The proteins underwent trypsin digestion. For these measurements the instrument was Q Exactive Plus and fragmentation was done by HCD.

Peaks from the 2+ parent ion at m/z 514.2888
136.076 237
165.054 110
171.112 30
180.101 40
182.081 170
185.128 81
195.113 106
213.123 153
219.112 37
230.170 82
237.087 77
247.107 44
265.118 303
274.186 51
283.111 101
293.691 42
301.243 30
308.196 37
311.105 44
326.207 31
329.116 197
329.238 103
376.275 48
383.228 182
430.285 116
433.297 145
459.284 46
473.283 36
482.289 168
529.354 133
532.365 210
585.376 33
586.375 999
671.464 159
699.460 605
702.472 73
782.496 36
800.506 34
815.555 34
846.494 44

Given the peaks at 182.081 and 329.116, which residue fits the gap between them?
The gap is 147.035, which matches methionine (M) with oxidation, residue mass 147.035.

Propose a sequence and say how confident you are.
[TMT6plex]-VTVGIM[Oxidation]Y
Estimated probability: 0.99

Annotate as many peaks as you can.
182.08 y1; 329.12 y2; 329.24 b1; 430.29 b2; 529.35 b3; 586.38 b4; 699.46 b5; 846.49 b6; 265.12 y2-CH4SO; 311.11 y2-H2O; 782.50 b6-CH4SO; 301.24 a1; 671.46 a5; 482.29 p-CH4SO^2; 171.11 internal GI; 136.08 immonium Y; 230.17 cleaved tag

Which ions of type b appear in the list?
b1, b2, b3, b4, b5 and b6.

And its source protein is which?
DNA-directed RNA polymerase subunit beta (rpoB, A0ABX6NLD5), residues 1241 to 1247.

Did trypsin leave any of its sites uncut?
No site was missed.